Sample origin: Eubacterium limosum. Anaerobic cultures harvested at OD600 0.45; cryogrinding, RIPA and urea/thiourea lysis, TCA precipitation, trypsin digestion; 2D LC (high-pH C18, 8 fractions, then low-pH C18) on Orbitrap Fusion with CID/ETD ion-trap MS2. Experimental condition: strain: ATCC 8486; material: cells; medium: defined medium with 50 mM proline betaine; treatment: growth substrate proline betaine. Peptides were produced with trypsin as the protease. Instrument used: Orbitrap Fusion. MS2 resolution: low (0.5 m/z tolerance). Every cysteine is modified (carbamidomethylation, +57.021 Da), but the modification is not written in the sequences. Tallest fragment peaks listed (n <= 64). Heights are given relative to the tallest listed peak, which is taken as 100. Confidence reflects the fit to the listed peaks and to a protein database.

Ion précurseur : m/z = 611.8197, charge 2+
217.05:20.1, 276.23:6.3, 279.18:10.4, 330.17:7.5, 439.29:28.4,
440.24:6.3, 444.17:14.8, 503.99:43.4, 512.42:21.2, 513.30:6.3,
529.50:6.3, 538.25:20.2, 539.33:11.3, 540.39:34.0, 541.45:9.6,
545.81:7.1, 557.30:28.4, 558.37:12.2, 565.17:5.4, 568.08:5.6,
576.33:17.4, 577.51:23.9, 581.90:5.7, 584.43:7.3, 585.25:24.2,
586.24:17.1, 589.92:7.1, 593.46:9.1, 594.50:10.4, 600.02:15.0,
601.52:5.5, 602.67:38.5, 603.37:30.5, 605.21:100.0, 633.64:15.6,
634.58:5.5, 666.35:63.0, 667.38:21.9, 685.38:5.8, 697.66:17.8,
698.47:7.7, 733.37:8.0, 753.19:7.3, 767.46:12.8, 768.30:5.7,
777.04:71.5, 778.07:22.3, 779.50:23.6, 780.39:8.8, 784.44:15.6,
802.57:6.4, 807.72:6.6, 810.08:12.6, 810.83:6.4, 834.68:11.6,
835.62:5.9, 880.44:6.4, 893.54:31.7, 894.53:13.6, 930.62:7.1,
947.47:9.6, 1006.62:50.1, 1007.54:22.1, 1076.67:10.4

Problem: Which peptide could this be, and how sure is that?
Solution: SELNIQVYEK
Probability: 0.99

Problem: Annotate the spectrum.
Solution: 217.05: b2, 276.23: y2, 330.17: b3, 439.29: y3, 440.24: y3 13C, 444.17: b4, 503.99: y8++, 538.25: y4, 557.30: b5, 558.37: b5 13C, 602.67: parent-H2O++, 666.35: y5, 685.38: b6, 767.46: b7-NH3, 768.30: b7-NH3 13C, 779.50: y6, 780.39: y6 13C, 784.44: b7, 893.54: y7, 894.53: y7 13C, 930.62: b8-NH3, 947.47: b8, 1006.62: y8, 1007.54: y8 13C, 1076.67: b9